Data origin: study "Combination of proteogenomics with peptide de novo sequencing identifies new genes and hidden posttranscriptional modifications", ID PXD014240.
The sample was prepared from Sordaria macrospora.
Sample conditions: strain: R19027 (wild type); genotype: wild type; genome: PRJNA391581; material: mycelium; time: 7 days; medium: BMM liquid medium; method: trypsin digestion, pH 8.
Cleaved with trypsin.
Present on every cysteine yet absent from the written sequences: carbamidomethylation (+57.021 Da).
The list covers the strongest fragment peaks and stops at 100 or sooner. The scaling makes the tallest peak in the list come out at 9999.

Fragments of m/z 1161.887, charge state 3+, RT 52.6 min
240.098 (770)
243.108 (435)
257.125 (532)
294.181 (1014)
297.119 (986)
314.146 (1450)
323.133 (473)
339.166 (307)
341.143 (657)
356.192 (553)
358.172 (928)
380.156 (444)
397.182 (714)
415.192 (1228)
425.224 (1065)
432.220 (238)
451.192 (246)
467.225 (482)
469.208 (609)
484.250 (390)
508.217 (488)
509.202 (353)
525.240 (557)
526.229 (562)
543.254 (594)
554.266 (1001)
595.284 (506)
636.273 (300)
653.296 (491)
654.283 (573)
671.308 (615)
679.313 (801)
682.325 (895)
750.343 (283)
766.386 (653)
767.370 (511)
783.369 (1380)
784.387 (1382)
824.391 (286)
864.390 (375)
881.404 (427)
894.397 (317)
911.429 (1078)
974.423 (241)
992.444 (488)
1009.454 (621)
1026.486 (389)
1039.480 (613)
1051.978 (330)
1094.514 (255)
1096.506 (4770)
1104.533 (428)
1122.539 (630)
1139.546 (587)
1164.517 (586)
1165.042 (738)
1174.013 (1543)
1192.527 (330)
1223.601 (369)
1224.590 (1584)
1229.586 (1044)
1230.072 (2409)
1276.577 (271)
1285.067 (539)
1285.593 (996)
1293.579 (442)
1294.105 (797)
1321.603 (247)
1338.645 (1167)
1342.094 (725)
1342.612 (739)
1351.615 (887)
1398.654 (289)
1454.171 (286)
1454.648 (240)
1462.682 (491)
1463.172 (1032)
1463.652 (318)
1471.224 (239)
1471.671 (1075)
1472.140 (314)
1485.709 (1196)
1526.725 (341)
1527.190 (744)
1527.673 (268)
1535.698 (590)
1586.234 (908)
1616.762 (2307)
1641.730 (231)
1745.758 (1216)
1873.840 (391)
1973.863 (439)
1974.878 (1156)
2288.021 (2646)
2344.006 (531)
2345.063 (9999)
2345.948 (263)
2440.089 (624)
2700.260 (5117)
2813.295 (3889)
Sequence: GQQTQQLNQIGGQQTQEMFNKGQQTQEMFK - 98%
Molecular formula: C145H231N45O51S2
Monoisotopic mass: 3482.6307 Da
Matched intensity: 70%
Backbone bonds with an ion: 23 of 29
Protein's organism: Sordaria macrospora
Order not shown by the fragments: G1-Q3, N8-Q9, G12-Q13, Q16-E17, F29-K30
What each peak is: y2 +FK (294.181), y3 +M (425.224), y4 +E (554.266), y5 +Q (682.325), y6 +T (783.369), y7 +Q (911.429), y8 +Q (1039.480), y9 +G (1096.506), y10 +K (1224.590), y11 +N (1338.645), y12 +F (1485.709), y13 +M (1616.762), y15 +QE (1873.840), y16 +T (1974.878), y17^2 +Q (1051.978), y19 +GQ (2288.021), y20 +G (2345.063), y21^2 +I (1229.586), y23 +NQ (2700.260), y24 +L (2813.295), y25^2 +Q (1471.224), b3 +GQQ (314.146), b4 +T (415.192), b5 +Q (543.254), b6 +Q (671.308), b7 +L (784.387), b9 +NQ (1026.486), y7-17 (894.397), y11-17 (1321.603), y14-18^2 (864.390), y20-17^2 (1164.517), y23-17^2 (1342.094), y24-17^2 (1398.654), y25-17^2 (1462.682), y26-17^2 (1526.725), b3-17 (297.119), b4-18 (397.182), b5-18 (525.240), b5-17 (526.229), b6-18 (653.296), b6-17 (654.283), b7-18 (766.386), b7-17 (767.370), b8-17 (881.404), b9-17 (1009.454), b10-17 (1122.539), b24-17^2 (1342.612), int. NQ (243.108), int. QQ (257.125), int. QLN (356.192), int. QQT (358.172), int. QQLN (484.250), y25-17^2 isotope (1463.172)